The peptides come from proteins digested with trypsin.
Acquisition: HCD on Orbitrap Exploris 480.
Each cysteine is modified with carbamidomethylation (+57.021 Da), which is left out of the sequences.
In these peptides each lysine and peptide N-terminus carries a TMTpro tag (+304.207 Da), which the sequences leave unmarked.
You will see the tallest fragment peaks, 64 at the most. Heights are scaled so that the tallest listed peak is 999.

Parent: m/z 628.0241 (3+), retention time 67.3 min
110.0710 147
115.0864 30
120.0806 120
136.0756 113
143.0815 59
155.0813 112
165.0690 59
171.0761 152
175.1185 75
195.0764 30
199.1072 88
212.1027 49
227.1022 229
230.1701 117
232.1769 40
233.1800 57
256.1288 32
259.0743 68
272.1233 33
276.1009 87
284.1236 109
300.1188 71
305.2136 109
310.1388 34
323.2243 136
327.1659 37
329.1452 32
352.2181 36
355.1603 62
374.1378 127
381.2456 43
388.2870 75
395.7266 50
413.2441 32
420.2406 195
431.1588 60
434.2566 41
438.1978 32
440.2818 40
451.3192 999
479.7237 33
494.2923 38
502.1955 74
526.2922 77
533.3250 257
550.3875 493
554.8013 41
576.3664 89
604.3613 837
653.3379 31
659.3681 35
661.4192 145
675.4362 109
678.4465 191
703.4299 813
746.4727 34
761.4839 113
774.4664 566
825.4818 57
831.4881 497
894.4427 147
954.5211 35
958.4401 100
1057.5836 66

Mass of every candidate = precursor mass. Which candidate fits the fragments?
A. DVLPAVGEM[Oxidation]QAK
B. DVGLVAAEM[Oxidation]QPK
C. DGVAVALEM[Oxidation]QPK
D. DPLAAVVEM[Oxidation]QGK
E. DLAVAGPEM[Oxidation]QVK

Selected: E, DLAVAGPEM[Oxidation]QVK.

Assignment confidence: 99%
Peak assignments: 451.3192 [y(1)], 604.3613 [b(3)], 703.4299 [b(4)], 774.4664 [b(5)], 831.4881 [b(6)], 550.3875 [y(2)], 533.3250 [b(2)], 227.1022 [PE internal], 420.2406 [b(1)], 678.4465 [y(3)], 661.4192 [y(3)-NH3], 374.1378 [PEM[Oxidation] internal], 761.4839 [y(4)-CH4SO], 155.0813 [GP internal], 675.4362 [a(4)], 305.2136 [tag ion], 284.1236 [GPE internal], 576.3664 [a(3)], 199.1072 [PE-CO internal], 276.1009 [M[Oxidation]Q internal], 526.2922 [y(6)++], 502.1955 [PEM[Oxidation]Q internal], 1057.5836 [b(8)], 355.1603 [AGPE internal], 431.1588 [GPEM[Oxidation] internal], 825.4818 [y(4)], 381.2456 [y(4)-CH4SO++], 554.8013 [y(7)++], 494.2923 [y(6)-CH4SO++], 954.5211 [y(5)], 746.4727 [a(5)], 413.2441 [y(4)++]